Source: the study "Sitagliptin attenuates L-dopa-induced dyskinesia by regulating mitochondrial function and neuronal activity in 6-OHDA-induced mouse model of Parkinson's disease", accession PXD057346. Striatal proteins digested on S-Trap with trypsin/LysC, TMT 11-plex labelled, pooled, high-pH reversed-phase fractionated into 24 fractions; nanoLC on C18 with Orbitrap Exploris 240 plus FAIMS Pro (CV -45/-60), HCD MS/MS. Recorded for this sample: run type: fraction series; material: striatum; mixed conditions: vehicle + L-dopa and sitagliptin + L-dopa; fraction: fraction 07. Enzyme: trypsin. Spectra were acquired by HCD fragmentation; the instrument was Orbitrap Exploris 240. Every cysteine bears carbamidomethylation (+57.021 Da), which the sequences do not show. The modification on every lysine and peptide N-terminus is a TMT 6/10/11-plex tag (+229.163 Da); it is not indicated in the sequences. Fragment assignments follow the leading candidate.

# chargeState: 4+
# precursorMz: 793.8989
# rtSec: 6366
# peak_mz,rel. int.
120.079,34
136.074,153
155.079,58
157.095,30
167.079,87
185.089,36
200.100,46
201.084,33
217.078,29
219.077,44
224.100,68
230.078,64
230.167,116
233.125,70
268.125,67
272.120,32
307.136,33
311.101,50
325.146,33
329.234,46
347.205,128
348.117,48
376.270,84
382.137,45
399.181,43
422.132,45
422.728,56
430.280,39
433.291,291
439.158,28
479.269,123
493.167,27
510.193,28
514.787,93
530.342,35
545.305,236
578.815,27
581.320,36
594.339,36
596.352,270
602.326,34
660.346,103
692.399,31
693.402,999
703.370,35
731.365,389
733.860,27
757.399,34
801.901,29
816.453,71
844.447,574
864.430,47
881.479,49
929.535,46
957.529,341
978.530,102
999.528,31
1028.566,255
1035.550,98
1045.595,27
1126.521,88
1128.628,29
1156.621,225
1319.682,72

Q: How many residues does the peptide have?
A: It contains 26 residues.

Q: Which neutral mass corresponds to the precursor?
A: Take the m/z, subtract 1.00728, multiply what remains by 4, and you get 3171.566 Da.

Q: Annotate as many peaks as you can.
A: 376.270 = y(1) +K; 433.291 = y(2) +G; 596.352 = y(3) +Y; 693.402 = y(4) +P; 347.205 = y(4)++; 881.479 = y(6) +ST; 978.530 = y(7) +P; 1035.550 = y(8) +G; 329.234 = b(1) +V; 430.280 = b(2) +T; 545.305 = b(3) +N[Deamidated]; 602.326 = b(4) +G; 731.365 = b(5) +E; 844.447 = b(6) +L; 957.529 = b(7) +L; 1028.566 = b(8) +A; 1156.621 = b(9) +Q; 1319.682 = b(10) +Y; 703.370 = a(5); 816.453 = a(6); 929.535 = a(7); 1128.628 = a(9); 155.079 = internal GP; 157.095 = internal PS-CO; 167.079 = internal PS-H2O; 185.089 = internal PS; 200.100 = internal AQ; 201.084 = internal AE; 217.078 = internal TN[Deamidated]; 219.077 = internal M[Oxidation]A; 272.120 = internal AEA; 311.101 = internal YM[Oxidation]; 348.117 = internal M[Oxidation]AE; 382.137 = internal YM[Oxidation]A; 439.158 = internal QYM[Oxidation]; 510.193 = internal AQYM[Oxidation]; 136.074 = Imm-Y; 230.167 = intact tag

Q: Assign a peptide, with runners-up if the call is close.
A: VTN[Deamidated]GELLAQYM[Oxidation]AEAASELGPSTPYGK
Assignment confidence: confident
Other contenders: none found

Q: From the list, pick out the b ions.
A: b1, b2, b3, b4, b5, b6, b7, b8, b9 and b10.

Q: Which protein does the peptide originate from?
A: Endophilin-B2 (Sh3glb2, Q8R3V5), residues 88 to 113.

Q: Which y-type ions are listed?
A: y1, y2, y3, y4, y6, y7 and y8.

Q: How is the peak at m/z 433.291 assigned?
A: m/z 433.291, ion y(2), the last 2 residues (GK), charge 1+.